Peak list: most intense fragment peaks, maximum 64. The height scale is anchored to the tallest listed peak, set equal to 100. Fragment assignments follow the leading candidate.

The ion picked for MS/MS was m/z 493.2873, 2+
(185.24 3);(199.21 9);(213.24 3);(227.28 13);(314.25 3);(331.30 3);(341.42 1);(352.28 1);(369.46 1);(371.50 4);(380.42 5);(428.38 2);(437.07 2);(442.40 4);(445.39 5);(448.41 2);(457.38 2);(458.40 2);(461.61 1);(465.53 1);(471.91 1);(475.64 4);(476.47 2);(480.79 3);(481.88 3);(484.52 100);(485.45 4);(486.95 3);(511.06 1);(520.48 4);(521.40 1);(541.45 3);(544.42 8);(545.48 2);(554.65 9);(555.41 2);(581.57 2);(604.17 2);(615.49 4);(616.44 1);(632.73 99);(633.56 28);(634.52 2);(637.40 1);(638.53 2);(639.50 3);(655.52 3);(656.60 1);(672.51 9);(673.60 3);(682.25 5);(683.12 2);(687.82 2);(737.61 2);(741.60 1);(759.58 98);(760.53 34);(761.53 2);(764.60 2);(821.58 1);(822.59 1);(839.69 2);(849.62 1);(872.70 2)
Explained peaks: 199.21 is a2+ | 227.28 is b2+ | 331.30 is y3+ | 380.42 is y8++ | 442.40 is b5+ | 445.39 is y4+ | 484.52 is precursor-H2O++ | 541.45 is b6+ | 544.42 is y5+ | 545.48 is y5+ M+1 | 615.49 is y6+ | 616.44 is y6+ M+1 | 655.52 is b7+ | 656.60 is b7+ M+1 | 672.51 is y7+ | 673.60 is y7+ M+1 | 759.58 is y8+ | 760.53 is y8+ M+1 | 872.70 is y9+
First choice: LLSGAVNPSK [99%]
Modified residues: none
Molecular formula: C43H76N12O14
Theoretical neutral mass: 984.5604 Da
Precursor mass error: -0.4 ppm
Matched intensity: 57%
Bonds covered: 7 of 9

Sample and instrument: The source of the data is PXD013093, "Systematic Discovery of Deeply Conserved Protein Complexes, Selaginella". The analysed material came from Selaginella moellendorffii. The sample: run type: fraction series; material: green tissue; extract: native protein extract, size exclusion chromatography; fraction: SEC fraction 26. Proteolysis: trypsin. Acquisition instrument: Orbitrap Fusion Lumos. Fragment masses are of low resolution, good to about 0.5 m/z.